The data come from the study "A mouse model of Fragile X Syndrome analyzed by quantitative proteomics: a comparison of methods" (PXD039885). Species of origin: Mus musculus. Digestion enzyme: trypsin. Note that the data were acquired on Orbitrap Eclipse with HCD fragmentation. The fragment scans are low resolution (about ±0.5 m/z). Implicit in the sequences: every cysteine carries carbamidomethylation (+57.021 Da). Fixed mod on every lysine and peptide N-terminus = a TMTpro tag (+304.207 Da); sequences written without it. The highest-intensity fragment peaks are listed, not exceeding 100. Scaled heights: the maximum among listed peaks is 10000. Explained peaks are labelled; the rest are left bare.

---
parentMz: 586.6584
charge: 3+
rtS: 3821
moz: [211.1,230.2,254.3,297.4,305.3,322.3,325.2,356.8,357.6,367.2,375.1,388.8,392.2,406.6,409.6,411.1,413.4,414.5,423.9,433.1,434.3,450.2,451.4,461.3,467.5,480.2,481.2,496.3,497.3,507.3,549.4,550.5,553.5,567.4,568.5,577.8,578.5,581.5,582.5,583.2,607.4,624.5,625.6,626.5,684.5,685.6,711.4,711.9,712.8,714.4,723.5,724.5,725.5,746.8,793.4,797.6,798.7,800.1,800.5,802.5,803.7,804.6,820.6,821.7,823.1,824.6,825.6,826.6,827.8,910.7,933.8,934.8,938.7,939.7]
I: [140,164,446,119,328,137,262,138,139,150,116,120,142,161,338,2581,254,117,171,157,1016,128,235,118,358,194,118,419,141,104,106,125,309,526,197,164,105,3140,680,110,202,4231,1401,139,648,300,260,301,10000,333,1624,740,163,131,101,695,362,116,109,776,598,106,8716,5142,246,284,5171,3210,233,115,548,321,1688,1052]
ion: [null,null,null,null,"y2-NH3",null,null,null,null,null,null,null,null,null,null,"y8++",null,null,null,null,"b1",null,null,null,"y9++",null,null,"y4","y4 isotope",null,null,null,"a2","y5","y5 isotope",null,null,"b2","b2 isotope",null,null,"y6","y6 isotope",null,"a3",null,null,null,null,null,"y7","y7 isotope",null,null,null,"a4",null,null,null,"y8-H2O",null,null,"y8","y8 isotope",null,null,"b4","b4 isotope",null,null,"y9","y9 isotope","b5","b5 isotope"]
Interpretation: EFMILPVGASSFR 0.99
PTMs: only the fixed ones
Formula: C75[13C]7H129N17[15N]2O21S
Explained intensity: 71%
Bonds covered: 8 of 12
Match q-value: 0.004
Specificity: one end was not made by the enzyme